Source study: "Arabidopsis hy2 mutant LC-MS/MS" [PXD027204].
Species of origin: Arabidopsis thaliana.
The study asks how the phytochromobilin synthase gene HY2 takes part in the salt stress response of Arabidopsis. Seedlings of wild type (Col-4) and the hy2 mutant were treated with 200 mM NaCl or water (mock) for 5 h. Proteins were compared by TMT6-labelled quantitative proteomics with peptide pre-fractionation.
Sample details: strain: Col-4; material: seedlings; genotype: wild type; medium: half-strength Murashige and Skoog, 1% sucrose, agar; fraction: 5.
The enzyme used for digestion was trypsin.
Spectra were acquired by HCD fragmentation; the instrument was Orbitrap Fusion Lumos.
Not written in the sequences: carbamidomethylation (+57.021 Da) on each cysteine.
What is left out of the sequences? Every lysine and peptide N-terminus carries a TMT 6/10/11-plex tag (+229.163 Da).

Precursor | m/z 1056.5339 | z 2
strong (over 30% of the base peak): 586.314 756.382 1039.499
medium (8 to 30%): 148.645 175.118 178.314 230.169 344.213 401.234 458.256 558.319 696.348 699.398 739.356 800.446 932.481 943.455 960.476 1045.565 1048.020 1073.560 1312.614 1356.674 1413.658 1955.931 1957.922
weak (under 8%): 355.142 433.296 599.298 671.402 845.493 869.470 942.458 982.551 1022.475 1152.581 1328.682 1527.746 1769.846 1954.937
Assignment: NGGQLTCLPGEPPCLNR
Reliability: 0.99
Modifications: only the fixed ones | Molecular formula: C85[13C]4H147N26[15N]O28S2 | Precursor error: +3.7 ppm | Observed mass: 2111.053 Da
Peak annotations: 756.382 is y6+; 1039.499 is y9+; 586.314 is b4+; 960.476 is b7+; 739.356 is y6-NH3+; 1073.560 is b8+; 230.169 is tag ion; 1356.674 is b11+; 699.398 is b5+; 800.446 is b6+; 1048.020 is parent-NH3++; 344.213 is b1+; 1045.565 is a8+; 932.481 is a7+; 175.118 is y1+; 558.319 is a4+; 458.256 is b3+; 1413.658 is y12+; 1312.614 is y11+; 401.234 is b2+; 943.455 is b7-NH3+; 1152.581 is y10+; 1328.682 is a11+; 671.402 is a5+; 355.142 is int PPC; 1022.475 is y9-NH3+